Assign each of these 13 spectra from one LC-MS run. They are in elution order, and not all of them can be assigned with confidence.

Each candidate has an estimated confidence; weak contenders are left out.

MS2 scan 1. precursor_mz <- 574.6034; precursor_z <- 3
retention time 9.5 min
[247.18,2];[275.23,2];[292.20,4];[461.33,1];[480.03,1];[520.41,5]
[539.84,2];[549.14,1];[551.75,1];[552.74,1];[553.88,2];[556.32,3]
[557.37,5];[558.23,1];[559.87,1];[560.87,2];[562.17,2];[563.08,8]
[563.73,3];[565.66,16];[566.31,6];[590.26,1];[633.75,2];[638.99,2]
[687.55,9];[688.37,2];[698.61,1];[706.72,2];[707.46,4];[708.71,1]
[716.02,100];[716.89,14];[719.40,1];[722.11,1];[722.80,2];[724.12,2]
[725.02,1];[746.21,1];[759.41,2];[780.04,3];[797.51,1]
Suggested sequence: none found

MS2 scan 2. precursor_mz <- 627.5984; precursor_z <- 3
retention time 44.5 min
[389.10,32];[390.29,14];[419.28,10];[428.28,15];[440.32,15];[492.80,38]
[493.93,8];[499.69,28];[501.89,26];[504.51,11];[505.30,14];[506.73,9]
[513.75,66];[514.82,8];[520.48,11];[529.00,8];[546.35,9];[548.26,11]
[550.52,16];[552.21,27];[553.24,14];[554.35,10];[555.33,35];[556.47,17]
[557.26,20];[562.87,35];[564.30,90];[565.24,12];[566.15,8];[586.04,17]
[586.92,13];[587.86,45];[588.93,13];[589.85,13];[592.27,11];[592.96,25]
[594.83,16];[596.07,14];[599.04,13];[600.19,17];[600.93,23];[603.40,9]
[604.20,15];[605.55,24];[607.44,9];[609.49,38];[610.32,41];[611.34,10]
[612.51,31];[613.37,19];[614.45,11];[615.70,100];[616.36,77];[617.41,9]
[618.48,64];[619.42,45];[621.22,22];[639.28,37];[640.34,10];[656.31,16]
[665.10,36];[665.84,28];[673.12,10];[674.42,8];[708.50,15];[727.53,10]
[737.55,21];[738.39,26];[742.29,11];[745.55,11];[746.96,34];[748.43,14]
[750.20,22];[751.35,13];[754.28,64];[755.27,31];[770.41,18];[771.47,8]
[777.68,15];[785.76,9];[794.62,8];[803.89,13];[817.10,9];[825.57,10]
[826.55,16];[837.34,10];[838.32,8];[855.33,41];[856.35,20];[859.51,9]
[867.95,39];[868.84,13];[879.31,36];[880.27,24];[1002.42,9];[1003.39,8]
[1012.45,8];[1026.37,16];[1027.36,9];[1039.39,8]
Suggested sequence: KM(ox)ESD(me)EEFTDSYNQK (outside chance, 35%); alternatively KM(ox)E(me)SDEEFTDSYNQK (outside chance, 30%); alternatively KM(ox)ESDE(me)EFTDSYNQK (outside chance, 15%); alternatively K(me)M(ox)ESDEEFTDSYNQK (outside chance, 10%)
Same sequence; the site is what is uncertain.
Interpreted peaks under the best match:
389.10 → y(3)
428.28 → y(7)++
440.32 → b(7)++
501.89 → y(8)++
513.75 → b(8)++
552.21 → y(4)
564.30 → b(9)++
604.20 → b(5)-NH3
621.22 → b(5)
639.28 → y(5)
640.34 → y(5) isotope
665.10 → b(11)++
746.96 → b(12)++
750.20 → b(6)
751.35 → b(6) isotope
754.28 → y(6)
755.27 → y(6) isotope
855.33 → y(7)
856.35 → y(7) isotope
867.95 → b(14)++
879.31 → b(7)
880.27 → b(7) isotope
1002.42 → y(8)
1026.37 → b(8)
1027.36 → b(8) isotope

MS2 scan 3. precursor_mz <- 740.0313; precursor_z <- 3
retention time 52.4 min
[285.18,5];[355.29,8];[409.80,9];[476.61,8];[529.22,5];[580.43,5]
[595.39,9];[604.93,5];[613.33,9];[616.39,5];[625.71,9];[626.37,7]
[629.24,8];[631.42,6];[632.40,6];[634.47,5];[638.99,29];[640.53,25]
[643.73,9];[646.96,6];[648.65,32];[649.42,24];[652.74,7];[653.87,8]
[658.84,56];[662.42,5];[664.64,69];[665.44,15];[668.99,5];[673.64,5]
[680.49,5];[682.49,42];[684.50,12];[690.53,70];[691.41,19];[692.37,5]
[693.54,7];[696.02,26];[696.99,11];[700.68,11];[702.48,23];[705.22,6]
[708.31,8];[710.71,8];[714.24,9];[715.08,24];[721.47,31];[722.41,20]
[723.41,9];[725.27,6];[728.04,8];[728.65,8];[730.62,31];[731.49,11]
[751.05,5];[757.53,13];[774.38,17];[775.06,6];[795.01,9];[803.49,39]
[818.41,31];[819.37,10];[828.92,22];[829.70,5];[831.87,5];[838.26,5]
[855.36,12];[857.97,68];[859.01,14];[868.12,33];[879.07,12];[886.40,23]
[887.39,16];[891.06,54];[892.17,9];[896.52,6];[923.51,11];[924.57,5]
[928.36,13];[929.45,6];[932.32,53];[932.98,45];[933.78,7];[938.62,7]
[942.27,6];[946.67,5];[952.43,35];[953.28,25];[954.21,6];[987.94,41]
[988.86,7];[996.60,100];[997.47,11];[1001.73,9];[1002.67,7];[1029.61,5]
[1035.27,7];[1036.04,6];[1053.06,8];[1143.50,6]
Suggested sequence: not identified

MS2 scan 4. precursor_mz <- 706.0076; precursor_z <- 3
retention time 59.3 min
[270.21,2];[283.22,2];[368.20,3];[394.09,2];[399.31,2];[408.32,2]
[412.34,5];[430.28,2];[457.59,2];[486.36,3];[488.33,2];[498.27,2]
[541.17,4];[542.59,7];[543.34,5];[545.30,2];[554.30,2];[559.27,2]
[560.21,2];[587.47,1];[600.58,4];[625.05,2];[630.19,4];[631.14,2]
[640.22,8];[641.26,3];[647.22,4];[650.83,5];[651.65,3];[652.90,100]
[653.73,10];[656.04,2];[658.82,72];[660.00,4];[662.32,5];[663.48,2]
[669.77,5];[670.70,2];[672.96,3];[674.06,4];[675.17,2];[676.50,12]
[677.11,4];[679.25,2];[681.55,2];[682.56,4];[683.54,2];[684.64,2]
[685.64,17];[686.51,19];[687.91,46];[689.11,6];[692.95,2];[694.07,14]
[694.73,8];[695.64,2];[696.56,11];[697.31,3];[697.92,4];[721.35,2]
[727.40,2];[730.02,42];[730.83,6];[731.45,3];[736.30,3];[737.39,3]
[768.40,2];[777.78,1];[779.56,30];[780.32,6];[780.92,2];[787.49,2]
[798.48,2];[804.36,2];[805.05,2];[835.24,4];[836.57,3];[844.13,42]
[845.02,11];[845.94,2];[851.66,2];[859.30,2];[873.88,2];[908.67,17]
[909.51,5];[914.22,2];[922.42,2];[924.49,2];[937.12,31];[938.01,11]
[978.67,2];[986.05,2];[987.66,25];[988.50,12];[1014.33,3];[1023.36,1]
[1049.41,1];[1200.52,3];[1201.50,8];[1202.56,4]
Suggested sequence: AATGEEVSATDLGGAQLHC(pam)SK (favoured, 65%)
Interpreted peaks:
545.30 → y(4)
650.83 → y(12)++
652.90 → y(19)-H2O+++
658.82 → y(19)+++
676.50 → y(20)-H2O+++
686.51 → y(13)++
727.40 → b(8)-H2O
730.02 → y(14)++ or b(16)++
779.56 → y(15)++
844.13 → y(16)++
908.67 → y(17)++
937.12 → y(18)++
987.66 → y(19)++

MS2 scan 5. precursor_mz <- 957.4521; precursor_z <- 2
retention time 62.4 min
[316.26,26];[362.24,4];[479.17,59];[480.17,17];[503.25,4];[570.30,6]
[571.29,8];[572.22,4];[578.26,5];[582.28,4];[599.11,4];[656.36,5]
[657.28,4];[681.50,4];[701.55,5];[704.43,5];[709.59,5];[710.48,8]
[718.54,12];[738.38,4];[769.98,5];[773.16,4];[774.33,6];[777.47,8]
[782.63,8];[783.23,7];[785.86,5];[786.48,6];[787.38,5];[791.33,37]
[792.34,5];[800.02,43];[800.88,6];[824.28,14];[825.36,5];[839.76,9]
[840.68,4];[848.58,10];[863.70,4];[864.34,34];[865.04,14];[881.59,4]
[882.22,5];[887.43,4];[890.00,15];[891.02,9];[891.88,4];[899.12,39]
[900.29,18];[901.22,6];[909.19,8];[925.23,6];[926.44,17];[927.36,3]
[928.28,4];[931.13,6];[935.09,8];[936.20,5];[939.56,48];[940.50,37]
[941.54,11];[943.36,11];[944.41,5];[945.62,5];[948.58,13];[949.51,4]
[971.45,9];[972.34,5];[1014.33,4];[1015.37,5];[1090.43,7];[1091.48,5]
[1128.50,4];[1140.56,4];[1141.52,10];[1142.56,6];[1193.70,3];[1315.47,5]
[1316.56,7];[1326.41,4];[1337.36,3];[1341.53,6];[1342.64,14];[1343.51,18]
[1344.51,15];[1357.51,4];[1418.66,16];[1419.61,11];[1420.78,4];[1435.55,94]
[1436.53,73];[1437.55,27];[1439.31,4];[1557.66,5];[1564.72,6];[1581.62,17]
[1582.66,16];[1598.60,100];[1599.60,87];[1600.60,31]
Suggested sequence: NQNNQC(pam)GIANHAVYPTV (favoured, 75%)
Interpreted peaks:
316.26 → y(3) or y(6)-H2O++
479.17 → y(4)
480.17 → y(4) isotope
578.26 → y(5)
582.28 → b(5)-NH3
599.11 → b(5)
718.54 → b(13)++
773.16 → b(6)
786.48 → y(7)
800.02 → b(14)++
848.58 → b(15)++
890.00 → b(16)-H2O++
899.12 → b(16)++
925.23 → b(8)-H2O
943.36 → b(8)
944.41 → b(8) isotope
948.58 → precursor-H2O++
971.45 → y(9)
972.34 → y(9) isotope
1014.33 → b(9)
1128.50 → b(10)
1141.52 → y(11)
1142.56 → y(11) isotope
1315.47 → y(12)
1435.55 → b(13)
1436.53 → b(13) isotope
1557.66 → y(14)
1581.62 → b(14)-NH3
1582.66 → b(14)-NH3 isotope
1598.60 → b(14)
1599.60 → b(14) isotope

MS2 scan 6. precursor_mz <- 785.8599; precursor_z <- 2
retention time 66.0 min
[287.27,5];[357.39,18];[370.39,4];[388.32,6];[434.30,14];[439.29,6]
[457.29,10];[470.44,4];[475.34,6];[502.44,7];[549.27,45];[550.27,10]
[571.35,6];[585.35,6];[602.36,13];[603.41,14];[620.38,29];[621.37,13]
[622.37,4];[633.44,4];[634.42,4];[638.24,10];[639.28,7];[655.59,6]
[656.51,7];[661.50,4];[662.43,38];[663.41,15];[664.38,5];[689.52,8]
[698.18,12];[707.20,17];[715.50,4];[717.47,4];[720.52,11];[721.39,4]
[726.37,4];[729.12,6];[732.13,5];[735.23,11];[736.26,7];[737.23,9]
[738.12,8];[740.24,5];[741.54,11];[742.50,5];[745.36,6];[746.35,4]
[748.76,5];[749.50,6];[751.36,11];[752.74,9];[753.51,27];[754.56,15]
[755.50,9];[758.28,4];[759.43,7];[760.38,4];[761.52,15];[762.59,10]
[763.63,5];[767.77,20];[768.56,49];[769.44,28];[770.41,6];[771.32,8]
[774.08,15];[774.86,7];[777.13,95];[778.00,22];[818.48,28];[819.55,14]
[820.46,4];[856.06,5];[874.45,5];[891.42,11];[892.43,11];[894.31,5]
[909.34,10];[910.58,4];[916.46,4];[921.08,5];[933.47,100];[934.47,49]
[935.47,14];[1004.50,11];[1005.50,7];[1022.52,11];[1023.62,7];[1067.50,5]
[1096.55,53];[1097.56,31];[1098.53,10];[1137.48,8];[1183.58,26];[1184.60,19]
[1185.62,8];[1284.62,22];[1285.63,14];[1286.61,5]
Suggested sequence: TGQTSYN(deam)GVIDC(cam)VR (secure, 99%)
Interpreted peaks:
287.27 → b(3)
388.32 → b(4)
434.30 → y(3)
457.29 → b(5)-H2O
475.34 → b(5)
549.27 → y(4)
550.27 → y(4) isotope
620.38 → b(6)-H2O
638.24 → b(6)
662.43 → y(5)
663.41 → y(5) isotope
761.52 → y(6)
777.13 → precursor-H2O++
818.48 → y(7)
819.55 → y(7) isotope
891.42 → b(9)-H2O
909.34 → b(9)
916.46 → y(8)-NH3
933.47 → y(8)
934.47 → y(8) isotope
1004.50 → b(10)-H2O
1022.52 → b(10)
1023.62 → b(10) isotope
1096.55 → y(9)
1097.56 → y(9) isotope
1137.48 → b(11)
1183.58 → y(10)
1184.60 → y(10) isotope
1284.62 → y(11)
1285.63 → y(11) isotope

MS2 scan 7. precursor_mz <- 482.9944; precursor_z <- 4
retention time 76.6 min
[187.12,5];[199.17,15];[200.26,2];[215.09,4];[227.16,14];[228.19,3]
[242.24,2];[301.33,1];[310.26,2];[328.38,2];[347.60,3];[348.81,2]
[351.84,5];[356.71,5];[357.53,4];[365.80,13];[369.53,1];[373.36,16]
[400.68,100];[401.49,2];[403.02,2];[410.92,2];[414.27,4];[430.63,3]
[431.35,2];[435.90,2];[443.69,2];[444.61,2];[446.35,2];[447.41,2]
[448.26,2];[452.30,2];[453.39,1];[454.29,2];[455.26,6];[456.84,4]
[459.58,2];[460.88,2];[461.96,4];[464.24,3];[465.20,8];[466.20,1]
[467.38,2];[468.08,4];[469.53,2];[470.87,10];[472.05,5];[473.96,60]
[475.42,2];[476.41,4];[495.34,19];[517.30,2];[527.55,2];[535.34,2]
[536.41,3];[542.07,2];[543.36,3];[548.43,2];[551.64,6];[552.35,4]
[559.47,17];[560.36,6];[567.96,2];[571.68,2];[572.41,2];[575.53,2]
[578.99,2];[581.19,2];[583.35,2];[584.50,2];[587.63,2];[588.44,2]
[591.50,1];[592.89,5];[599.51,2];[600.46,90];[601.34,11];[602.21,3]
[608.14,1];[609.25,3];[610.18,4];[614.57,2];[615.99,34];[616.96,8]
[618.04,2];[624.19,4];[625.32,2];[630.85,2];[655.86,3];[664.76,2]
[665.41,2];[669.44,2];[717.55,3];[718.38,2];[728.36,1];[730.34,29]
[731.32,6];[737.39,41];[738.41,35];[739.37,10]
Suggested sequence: KIDDEEPIEDIRDVSR (probable, 90%)
Interpreted peaks:
365.80 → b(6)++
373.36 → y(6)++
400.68 → y(10)+++
470.87 → b(8)++
495.34 → y(8)++
600.46 → y(10)++
730.34 → b(6)
731.32 → b(6) isotope

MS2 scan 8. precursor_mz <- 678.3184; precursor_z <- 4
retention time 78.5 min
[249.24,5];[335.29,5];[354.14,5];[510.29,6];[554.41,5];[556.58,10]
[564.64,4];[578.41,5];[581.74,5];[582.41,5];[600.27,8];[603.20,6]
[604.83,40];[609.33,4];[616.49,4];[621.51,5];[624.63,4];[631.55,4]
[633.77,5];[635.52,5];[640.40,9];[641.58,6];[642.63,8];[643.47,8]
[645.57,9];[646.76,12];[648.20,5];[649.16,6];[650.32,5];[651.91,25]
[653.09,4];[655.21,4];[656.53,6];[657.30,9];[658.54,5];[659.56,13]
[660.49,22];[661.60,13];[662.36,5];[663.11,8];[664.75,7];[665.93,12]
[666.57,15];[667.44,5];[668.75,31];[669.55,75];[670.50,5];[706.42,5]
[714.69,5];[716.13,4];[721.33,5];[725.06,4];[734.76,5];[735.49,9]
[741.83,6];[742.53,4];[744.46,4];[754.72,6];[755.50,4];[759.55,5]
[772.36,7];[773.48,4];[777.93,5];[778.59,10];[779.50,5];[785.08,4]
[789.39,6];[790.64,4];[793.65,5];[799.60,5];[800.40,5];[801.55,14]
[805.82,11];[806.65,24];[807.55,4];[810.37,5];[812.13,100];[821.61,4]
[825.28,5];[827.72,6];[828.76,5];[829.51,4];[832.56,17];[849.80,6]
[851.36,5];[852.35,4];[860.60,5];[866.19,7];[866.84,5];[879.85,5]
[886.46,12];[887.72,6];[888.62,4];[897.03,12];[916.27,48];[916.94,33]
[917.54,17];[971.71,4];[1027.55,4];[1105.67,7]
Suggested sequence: not identified

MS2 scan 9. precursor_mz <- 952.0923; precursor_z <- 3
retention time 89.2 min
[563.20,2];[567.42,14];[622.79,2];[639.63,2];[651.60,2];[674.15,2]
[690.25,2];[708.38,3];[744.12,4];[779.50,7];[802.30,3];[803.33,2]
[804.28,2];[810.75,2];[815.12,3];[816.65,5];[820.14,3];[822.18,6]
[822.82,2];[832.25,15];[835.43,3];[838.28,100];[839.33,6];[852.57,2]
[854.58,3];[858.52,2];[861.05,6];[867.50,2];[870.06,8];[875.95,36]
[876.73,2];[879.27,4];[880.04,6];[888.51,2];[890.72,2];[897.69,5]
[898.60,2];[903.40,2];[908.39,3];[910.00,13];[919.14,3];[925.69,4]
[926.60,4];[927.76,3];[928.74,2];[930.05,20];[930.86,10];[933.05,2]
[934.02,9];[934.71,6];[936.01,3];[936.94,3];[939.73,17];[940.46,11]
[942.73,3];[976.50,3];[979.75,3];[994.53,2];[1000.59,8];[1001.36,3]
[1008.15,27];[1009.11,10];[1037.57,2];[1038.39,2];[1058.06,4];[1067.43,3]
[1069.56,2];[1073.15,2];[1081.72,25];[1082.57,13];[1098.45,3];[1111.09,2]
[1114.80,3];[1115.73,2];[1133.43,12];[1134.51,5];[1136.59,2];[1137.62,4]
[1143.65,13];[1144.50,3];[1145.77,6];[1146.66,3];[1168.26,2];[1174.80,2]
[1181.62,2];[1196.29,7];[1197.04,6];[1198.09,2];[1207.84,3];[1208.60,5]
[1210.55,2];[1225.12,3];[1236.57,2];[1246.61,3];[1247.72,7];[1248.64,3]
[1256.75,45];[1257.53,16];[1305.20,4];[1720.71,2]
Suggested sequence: LDLPEGNDGWQAHDATPQEASEGIM(ox)R with an M+1 precursor (outside chance, 30%); alternatively LDLPEGN(deam)DGWQAHDATPQEASEGIM(ox)R (outside chance, 25%); alternatively LDLPEGNDGWQAHDATPQ(deam)EASEGIM(ox)R (outside chance, 15%)
Interpreted peaks under the best match:
567.42 → y(10)++
708.38 → y(6)
815.12 → y(15)++
832.25 → y(23)-H2O+++
838.28 → y(23)+++
861.05 → b(16)++
870.06 → y(16)-H2O++ or y(24)-H2O+++
875.95 → y(24)+++
908.39 → y(8)
1000.59 → y(18)++
1058.06 → y(19)++
1133.43 → y(10)
1134.51 → y(10) isotope
1143.65 → y(21)++
1256.75 → y(23)++
1720.71 → b(16)

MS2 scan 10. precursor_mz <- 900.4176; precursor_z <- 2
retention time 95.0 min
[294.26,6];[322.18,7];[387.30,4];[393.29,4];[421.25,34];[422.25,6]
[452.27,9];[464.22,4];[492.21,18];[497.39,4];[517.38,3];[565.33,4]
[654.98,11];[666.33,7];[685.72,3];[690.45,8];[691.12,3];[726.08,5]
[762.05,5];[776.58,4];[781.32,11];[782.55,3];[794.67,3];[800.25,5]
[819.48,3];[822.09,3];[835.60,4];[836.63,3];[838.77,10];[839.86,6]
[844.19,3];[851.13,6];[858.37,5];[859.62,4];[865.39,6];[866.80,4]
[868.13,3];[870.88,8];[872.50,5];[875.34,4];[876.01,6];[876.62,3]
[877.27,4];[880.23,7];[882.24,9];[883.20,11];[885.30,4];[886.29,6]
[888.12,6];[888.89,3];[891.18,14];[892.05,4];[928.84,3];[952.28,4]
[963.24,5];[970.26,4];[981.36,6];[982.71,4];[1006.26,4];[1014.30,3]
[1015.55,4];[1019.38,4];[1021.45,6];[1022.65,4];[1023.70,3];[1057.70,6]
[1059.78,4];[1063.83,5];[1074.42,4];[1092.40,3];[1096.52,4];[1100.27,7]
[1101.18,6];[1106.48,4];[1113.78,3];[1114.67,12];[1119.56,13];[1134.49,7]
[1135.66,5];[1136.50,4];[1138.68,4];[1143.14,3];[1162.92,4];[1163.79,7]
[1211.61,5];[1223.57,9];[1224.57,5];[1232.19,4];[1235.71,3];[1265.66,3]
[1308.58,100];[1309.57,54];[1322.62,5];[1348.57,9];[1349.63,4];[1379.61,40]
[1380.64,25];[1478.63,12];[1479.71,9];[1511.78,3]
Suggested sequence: C(pam)FVAPDDTVDTIYNR (favoured, 75%)
Interpreted peaks:
322.18 → b(2)
421.25 → b(3)
422.25 → b(3) isotope
452.27 → y(3)
464.22 → a(4)
492.21 → b(4)
565.33 → y(4)
654.98 → y(11)++
666.33 → y(5)
690.45 → y(12)++
781.32 → y(6)
891.18 → precursor-H2O++
1019.38 → b(9)
1096.52 → y(9)
1106.48 → a(10)
1134.49 → b(10)
1135.66 → b(10) isotope
1211.61 → y(10)
1308.58 → y(11)
1309.57 → y(11) isotope
1348.57 → b(12)
1349.63 → b(12) isotope
1379.61 → y(12)
1380.64 → y(12) isotope
1478.63 → y(13)
1479.71 → y(13) isotope
1511.78 → b(13)

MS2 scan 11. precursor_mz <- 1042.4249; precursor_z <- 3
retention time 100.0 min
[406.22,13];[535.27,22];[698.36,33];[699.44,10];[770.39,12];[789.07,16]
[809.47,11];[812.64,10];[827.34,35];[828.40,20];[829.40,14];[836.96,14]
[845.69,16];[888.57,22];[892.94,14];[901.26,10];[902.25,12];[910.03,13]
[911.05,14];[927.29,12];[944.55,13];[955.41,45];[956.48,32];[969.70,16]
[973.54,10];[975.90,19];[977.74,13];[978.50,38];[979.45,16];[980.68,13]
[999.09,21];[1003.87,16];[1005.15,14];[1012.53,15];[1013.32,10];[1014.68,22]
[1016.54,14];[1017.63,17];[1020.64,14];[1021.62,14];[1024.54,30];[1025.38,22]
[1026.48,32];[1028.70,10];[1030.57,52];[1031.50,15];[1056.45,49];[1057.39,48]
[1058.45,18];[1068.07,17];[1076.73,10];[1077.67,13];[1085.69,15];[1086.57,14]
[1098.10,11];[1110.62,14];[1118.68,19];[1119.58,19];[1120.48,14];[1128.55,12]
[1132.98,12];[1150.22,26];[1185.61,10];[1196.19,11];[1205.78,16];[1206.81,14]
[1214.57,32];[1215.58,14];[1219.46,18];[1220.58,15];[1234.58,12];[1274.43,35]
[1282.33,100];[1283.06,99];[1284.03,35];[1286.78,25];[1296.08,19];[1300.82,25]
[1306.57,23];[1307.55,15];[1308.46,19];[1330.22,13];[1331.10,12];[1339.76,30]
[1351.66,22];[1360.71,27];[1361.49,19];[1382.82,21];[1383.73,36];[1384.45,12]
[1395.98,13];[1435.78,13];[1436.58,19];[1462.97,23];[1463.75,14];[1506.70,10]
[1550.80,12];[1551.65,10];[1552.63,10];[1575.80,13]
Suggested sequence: LSC(cam)SNPNDYHC(cam)LLDESYTQ(deam)EYEAC(cam)R (favoured, 65%); alternatively LSC(cam)SN(deam)PNDYHC(cam)LLDESYTQEYEAC(cam)R (outside chance, 10%); alternatively LSC(cam)SNPN(deam)DYHC(cam)LLDESYTQEYEAC(cam)R (outside chance, 10%)
Same sequence; the site is what is uncertain.
Interpreted peaks under the best match:
406.22 → y(3)
535.27 → y(4)
698.36 → y(5)
699.44 → y(5) isotope
827.34 → y(6)
828.40 → y(6) isotope
845.69 → b(14)++
888.57 → b(8)
910.03 → b(15)++
969.70 → y(15)++
1085.69 → b(18)++
1119.58 → y(17)++
1150.22 → b(19)++
1214.57 → b(20)++
1282.33 → y(20)++
1296.08 → b(21)++
1339.76 → y(21)++
1360.71 → b(22)++
1436.58 → y(11)
1506.70 → y(24)++

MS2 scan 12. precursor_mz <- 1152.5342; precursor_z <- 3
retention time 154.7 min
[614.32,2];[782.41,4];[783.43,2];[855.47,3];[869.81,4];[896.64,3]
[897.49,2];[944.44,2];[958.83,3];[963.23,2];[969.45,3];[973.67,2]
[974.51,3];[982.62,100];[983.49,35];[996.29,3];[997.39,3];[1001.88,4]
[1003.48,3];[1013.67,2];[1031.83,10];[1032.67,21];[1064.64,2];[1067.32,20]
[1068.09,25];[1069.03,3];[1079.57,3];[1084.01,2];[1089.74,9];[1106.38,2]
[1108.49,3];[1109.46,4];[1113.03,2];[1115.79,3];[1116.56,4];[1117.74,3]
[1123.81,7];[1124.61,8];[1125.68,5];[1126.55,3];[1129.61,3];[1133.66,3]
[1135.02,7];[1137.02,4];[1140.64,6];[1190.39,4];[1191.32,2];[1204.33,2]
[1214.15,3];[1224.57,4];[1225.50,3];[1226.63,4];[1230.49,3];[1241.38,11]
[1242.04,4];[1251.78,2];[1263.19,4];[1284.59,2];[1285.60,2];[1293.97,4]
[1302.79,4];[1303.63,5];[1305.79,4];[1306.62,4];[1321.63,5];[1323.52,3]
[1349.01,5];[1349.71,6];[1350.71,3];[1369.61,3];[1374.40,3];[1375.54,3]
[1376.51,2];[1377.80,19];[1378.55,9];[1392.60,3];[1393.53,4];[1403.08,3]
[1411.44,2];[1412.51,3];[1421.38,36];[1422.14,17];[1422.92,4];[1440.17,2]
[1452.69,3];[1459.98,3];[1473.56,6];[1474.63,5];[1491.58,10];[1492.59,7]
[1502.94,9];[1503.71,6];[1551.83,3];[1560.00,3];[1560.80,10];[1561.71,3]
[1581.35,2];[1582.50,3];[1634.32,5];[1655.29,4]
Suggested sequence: TSFDYSGSEYAIAVPEREEVDIVDMEDIFK with an M+1 precursor (uncertain, 45%)
Interpreted peaks:
614.32 → b(5)
782.41 → y(6)
783.43 → y(6) isotope
974.51 → b(9)
982.62 → y(16)++
1031.83 → y(17)++
1067.32 → y(18)++
1089.74 → y(28)+++
1224.57 → y(10)
1225.50 → y(10) isotope
1241.38 → y(21)++
1321.63 → b(12)
1377.80 → y(24)++
1392.60 → b(13)
1421.38 → y(25)++
1452.69 → y(12)
1491.58 → b(14)
1492.59 → b(14) isotope
1502.94 → y(26)++

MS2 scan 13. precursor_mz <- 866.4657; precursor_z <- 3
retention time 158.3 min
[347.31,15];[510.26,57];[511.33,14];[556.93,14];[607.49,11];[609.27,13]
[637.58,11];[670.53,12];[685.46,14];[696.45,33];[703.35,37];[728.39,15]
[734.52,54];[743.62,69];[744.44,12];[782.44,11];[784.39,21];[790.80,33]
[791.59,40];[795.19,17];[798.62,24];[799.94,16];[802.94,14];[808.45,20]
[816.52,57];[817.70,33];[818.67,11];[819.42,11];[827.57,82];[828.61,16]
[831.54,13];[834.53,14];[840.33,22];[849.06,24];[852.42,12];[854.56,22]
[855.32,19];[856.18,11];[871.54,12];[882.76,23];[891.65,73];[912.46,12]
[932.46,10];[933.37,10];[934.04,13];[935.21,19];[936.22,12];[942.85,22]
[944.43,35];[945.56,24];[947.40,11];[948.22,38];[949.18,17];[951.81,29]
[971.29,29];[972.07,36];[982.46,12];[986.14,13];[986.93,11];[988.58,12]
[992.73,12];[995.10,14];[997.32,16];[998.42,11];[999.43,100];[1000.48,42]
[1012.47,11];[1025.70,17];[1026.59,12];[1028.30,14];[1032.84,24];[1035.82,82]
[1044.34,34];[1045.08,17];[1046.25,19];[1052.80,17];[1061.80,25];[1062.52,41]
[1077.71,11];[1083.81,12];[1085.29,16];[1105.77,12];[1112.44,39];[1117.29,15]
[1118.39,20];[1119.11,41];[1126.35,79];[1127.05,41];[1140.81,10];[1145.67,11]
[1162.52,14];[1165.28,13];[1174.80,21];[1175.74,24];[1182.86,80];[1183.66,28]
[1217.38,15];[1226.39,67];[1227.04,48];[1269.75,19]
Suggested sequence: TFILEVLKPVEDTLEC(pam)SVYLSK (favoured, 75%)
Interpreted peaks:
347.31 → y(3)
510.26 → y(4)
511.33 → y(4) isotope
609.27 → y(5)
696.45 → y(6)
703.35 → b(6)
743.62 → b(13)++
799.94 → b(14)++
816.52 → b(7)
817.70 → b(7) isotope
827.57 → y(14)++
852.42 → y(7)-H2O
891.65 → y(15)++
944.43 → b(8)
945.56 → b(8) isotope
948.22 → y(16)++
995.10 → b(17)++
999.43 → y(8)
1000.48 → y(8) isotope
1044.34 → b(18)++
1062.52 → y(18)++
1112.44 → y(9)
1126.35 → b(19)++
1182.86 → b(20)++
1226.39 → b(21)++
1269.75 → b(11)

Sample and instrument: In terms of species, the sample is from Magallana gigas. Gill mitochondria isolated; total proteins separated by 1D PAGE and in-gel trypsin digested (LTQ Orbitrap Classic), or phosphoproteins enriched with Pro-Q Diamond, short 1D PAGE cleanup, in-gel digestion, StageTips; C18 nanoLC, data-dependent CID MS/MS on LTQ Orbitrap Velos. The sample: material: gill mitochondria; extract: phosphoprotein-enriched mitochondrial proteins. Proteolysis was carried out with trypsin. The peptide ions were fragmented by CID. Low-resolution MS/MS; allow 0.5 m/z on fragment masses.